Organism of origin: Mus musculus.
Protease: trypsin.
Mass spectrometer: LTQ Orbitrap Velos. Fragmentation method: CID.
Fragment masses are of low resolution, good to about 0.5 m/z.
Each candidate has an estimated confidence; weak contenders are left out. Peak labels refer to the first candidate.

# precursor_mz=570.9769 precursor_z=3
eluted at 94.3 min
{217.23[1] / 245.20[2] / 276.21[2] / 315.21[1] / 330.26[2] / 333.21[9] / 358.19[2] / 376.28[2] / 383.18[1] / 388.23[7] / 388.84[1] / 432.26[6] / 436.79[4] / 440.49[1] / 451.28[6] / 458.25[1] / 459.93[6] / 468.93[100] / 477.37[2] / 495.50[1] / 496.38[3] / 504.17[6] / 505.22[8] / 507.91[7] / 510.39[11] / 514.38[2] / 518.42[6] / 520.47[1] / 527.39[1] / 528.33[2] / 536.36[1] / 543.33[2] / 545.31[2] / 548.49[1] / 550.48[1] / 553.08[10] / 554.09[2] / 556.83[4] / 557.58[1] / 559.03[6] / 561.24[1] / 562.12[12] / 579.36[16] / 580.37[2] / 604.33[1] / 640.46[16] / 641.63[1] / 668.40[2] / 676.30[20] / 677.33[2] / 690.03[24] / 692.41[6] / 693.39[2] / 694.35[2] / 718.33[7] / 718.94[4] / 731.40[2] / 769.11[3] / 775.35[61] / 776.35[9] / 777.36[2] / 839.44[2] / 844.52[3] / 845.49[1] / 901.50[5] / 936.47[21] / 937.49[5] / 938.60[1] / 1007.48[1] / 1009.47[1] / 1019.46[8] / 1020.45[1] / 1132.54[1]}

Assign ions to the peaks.
468.93 y8²⁺, 775.35 b5, 690.03 b10²⁺, 936.47 y8, 676.30 b4, 579.36 y5, 640.46 b9²⁺, 510.39 b7²⁺, 333.21 y3, 776.35 b5 iso1, 1019.46 b7, 718.33 b11²⁺, 432.26 y4, 518.42 y9²⁺, 692.41 y6, 937.49 y8 iso1, 436.79 b6²⁺, 769.11 b12²⁺, 839.44 y7, 677.33 b4 iso1, 276.21 y2, 693.39 y6 iso1, 580.37 y5 iso1, 1020.45 b7 iso1, 1132.54 b8

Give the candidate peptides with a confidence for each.
1. (tmt)-EEGMVPFIFVGTR (prob. 0.99)

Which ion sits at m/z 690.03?
For m/z 690.03, the assignment is b10²⁺: the first 10 residues (EEGMVPFIFV), charge 2+.

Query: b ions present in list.
b4, b5, b6, b7, b8, b9, b10, b11 and b12.

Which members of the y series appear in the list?
y2, y3, y4, y5, y6, y7, y8 and y9.